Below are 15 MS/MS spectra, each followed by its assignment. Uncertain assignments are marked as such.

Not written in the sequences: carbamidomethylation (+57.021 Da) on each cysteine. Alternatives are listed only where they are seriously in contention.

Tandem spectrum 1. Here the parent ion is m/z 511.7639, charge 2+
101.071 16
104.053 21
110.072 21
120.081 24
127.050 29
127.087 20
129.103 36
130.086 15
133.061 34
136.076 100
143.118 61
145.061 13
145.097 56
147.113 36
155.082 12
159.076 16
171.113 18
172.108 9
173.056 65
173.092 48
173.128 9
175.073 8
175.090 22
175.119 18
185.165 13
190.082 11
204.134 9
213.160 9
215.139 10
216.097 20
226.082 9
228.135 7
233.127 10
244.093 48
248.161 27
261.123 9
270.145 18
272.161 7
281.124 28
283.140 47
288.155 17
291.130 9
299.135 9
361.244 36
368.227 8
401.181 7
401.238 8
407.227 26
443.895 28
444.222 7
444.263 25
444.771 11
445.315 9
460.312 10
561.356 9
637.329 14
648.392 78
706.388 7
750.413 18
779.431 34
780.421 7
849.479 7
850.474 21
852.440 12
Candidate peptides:
  GLY(ph)FVLTK via the M+2 peak [99%]
Order not shown by the fragments: G1-L2, Y3-F4
Labelled peaks: y1 = 147.113, y2 = 248.161, y3 = 361.244, y4 = 460.312, b2 = 171.113, y1-H2O = 129.103, y1-NH3 = 130.086, a2 = 143.118, imm(F) = 120.081, imm(Y) = 136.076

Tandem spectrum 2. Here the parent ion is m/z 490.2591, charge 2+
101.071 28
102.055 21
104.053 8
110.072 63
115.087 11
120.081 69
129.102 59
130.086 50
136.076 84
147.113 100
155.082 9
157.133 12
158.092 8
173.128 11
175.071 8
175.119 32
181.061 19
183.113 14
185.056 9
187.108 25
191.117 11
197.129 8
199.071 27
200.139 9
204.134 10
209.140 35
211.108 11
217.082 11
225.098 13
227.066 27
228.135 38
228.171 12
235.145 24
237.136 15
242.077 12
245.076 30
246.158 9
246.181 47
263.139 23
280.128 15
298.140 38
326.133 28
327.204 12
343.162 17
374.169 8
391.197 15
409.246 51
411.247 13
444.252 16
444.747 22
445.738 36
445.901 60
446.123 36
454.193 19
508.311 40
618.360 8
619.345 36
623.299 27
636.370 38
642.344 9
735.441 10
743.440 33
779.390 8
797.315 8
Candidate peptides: no confident match

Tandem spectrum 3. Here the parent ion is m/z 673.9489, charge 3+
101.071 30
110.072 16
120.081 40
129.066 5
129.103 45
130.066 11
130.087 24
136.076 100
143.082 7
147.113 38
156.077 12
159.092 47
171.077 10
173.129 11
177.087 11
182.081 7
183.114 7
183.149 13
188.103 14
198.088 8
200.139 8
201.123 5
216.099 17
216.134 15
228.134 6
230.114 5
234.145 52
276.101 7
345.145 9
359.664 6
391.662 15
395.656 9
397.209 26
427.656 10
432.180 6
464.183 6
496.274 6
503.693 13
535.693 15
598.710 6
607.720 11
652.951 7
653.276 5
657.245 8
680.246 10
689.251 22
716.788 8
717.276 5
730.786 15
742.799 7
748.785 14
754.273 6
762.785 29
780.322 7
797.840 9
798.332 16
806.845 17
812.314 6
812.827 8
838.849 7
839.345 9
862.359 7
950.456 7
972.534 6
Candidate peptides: unknown

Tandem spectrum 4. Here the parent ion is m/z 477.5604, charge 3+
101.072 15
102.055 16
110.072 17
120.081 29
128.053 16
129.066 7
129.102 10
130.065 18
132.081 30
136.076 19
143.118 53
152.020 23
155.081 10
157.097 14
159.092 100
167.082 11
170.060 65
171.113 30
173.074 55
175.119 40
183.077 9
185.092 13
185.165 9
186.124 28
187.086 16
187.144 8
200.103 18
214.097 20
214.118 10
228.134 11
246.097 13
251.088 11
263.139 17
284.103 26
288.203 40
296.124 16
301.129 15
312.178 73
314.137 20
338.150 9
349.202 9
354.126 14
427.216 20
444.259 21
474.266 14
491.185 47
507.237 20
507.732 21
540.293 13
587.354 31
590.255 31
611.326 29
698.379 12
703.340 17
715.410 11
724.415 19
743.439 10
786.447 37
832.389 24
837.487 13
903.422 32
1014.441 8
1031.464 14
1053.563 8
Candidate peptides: none found

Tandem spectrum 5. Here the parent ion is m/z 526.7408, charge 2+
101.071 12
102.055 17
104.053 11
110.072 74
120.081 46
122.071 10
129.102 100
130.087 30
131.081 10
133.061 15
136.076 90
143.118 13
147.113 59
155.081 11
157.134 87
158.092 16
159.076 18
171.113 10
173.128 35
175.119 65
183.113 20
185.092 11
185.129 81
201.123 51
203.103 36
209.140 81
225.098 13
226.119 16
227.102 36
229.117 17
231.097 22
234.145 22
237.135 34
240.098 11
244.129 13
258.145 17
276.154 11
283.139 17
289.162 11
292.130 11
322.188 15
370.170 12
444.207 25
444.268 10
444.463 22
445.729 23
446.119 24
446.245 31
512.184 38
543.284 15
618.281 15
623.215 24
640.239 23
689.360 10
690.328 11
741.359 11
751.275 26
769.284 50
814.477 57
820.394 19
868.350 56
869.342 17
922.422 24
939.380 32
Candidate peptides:
  (ac)-LKEYY(ph)SK [55%]
  (ac)-LKEY(ph)YSK [45%]
Labelled peaks for the first candidate: y1 = 147.113, y2 = 234.145, y4 = 640.239, y5 = 769.284, y1-H2O = 129.102, y1-NH3 = 130.087, y4-NH3 = 623.215, y5-H2O = 751.275, imm(E) = 102.055, imm(Y) = 136.076

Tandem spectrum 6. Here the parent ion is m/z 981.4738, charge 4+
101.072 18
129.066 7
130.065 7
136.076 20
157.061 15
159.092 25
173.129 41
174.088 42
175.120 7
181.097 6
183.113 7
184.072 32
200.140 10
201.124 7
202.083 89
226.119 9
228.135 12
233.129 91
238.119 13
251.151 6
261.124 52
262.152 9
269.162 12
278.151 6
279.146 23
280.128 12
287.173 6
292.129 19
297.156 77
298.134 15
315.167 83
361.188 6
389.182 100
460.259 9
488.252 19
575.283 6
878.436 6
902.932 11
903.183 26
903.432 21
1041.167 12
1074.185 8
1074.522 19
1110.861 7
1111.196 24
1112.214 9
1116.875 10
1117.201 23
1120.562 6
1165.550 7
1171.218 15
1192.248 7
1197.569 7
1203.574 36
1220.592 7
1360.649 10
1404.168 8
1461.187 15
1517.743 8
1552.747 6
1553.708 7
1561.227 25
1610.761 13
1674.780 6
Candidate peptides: no reliable match

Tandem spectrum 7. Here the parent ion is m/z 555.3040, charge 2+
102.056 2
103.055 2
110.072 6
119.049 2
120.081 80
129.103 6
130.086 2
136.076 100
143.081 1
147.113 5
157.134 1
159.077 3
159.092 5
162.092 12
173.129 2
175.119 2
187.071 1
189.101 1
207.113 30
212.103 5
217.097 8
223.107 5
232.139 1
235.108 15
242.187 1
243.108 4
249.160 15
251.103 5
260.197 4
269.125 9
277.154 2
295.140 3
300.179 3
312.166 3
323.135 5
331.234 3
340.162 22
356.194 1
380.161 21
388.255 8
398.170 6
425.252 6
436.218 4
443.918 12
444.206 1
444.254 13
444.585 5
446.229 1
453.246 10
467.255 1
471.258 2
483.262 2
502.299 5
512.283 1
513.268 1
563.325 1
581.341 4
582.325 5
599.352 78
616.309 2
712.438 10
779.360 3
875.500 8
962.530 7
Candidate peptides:
  T(ph)KKAPNQLK via the M+2 peak [99%]
Order not shown by the fragments: T1-A4
Labelled peaks: y1 = 147.113, y2 = 260.197, y3 = 388.255, y4 = 502.299, y5 = 599.352, y5++ = 300.179, y1-H2O = 129.103, y1-NH3 = 130.086, y2-H2O = 242.187, y5-NH3 = 582.325, b5-NH3++ = 295.140

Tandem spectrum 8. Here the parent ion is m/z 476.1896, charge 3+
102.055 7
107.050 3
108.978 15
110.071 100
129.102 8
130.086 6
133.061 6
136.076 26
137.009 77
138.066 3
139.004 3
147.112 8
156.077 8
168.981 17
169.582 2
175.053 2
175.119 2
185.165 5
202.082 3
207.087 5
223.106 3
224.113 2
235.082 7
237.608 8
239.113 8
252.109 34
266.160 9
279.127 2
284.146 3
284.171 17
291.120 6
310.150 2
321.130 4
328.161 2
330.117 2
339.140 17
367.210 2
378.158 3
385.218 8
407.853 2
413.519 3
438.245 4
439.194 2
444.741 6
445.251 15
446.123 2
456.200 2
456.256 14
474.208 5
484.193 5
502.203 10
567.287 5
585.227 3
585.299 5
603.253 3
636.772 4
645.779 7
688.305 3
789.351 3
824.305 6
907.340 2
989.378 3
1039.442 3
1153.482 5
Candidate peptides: unidentified

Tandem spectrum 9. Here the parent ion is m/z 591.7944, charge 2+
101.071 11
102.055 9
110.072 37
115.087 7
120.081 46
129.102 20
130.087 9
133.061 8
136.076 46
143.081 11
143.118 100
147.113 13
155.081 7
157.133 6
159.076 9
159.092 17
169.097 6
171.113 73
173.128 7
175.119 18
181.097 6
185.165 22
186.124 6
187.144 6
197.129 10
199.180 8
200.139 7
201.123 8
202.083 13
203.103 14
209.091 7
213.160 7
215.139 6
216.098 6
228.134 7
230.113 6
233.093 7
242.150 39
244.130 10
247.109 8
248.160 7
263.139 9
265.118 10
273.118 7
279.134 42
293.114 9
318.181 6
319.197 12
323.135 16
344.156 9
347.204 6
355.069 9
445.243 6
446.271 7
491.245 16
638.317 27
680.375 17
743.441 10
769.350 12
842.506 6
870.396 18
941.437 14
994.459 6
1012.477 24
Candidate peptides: unknown

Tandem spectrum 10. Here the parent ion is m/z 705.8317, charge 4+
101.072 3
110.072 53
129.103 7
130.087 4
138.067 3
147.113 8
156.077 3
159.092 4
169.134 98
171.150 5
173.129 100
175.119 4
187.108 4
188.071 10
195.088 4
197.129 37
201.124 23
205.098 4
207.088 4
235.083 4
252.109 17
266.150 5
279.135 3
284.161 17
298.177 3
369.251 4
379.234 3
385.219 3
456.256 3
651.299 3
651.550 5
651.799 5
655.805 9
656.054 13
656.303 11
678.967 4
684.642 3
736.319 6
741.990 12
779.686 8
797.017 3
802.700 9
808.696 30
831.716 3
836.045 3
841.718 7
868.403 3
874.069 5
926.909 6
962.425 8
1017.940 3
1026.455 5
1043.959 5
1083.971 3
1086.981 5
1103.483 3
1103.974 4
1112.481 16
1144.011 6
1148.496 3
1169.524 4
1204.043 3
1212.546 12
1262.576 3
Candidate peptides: unknown

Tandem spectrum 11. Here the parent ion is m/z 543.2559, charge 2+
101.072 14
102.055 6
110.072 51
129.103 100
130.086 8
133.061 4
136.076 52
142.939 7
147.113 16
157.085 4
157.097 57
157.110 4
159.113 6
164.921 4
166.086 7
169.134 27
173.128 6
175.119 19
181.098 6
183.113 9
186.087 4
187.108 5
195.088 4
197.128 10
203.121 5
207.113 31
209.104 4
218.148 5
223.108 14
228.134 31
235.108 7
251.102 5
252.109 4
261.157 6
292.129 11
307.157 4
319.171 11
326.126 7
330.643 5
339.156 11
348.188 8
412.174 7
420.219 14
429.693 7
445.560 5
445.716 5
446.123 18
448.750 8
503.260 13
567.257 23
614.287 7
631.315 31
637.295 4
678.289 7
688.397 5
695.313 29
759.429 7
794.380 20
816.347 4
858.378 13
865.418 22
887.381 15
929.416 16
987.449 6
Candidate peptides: unassigned

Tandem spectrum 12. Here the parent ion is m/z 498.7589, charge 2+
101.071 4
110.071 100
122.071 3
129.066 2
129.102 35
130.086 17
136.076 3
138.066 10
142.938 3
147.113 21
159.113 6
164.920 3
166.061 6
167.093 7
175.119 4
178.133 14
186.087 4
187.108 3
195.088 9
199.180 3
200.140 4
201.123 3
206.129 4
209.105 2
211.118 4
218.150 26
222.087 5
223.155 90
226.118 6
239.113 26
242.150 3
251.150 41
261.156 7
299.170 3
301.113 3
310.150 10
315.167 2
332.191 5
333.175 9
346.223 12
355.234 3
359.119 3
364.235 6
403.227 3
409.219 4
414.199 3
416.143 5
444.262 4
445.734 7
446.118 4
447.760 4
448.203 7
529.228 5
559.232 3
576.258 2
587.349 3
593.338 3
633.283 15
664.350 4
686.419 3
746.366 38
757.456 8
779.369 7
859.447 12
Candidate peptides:
  HLLT(ph)HPAK [95%]
Order not shown by the fragments: T4-P6
Labelled peaks: y1 = 147.113, y2 = 218.150, y5 = 633.283, y6 = 746.366, y7 = 859.447, b2 = 251.150, b3 = 364.235, b6 = 779.369, y1-H2O = 129.102, y1-NH3 = 130.086, y2-H2O = 200.140, y2-NH3 = 201.123, b3-H2O = 346.223, a2 = 223.155, imm(H) = 110.071

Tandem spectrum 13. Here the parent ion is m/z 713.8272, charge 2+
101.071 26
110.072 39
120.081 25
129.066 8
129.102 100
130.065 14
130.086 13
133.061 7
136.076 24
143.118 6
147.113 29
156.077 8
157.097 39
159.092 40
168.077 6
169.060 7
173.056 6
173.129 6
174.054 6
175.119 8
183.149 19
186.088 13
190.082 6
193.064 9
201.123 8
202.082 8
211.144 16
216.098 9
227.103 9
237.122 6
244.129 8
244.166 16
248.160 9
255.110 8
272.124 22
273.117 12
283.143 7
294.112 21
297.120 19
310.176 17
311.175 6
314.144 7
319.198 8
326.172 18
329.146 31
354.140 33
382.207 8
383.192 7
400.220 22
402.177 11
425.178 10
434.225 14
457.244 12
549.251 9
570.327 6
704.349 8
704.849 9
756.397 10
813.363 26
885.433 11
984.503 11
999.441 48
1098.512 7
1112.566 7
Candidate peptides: none found

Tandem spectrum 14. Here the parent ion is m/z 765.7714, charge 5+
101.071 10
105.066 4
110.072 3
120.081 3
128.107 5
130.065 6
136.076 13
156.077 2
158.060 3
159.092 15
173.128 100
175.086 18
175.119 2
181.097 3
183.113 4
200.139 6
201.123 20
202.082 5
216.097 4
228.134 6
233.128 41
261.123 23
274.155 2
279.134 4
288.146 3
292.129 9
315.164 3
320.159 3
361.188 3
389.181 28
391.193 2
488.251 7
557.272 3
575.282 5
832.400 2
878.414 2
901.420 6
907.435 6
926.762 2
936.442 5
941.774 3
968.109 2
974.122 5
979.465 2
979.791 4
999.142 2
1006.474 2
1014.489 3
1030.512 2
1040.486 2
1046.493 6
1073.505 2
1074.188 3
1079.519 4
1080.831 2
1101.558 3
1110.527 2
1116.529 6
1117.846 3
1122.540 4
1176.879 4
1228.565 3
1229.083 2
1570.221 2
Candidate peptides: unidentified

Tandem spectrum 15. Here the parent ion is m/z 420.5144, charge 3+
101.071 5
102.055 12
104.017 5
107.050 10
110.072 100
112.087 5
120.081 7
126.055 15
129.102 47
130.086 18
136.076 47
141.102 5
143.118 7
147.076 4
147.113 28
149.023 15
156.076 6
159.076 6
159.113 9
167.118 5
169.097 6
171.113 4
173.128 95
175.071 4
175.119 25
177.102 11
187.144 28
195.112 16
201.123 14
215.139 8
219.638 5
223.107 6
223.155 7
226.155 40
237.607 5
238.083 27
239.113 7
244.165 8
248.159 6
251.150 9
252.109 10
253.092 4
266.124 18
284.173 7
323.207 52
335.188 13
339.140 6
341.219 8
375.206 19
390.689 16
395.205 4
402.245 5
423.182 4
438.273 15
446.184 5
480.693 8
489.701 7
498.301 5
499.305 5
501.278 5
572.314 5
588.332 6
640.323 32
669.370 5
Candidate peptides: unknown

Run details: Species of origin: Oryza sativa. The study asks how the rice NAC transcription factor ONAC023 is moved into the nucleus under drought and heat stress. Anti-FLAG immunoprecipitation followed by mass spectrometry was done on seedlings of a line overexpressing FLAG-tagged ONAC023 and on wild-type seedlings, after drought or heat stress, in two repeats, to find interacting proteins. Instrument = LTQ Orbitrap Velos.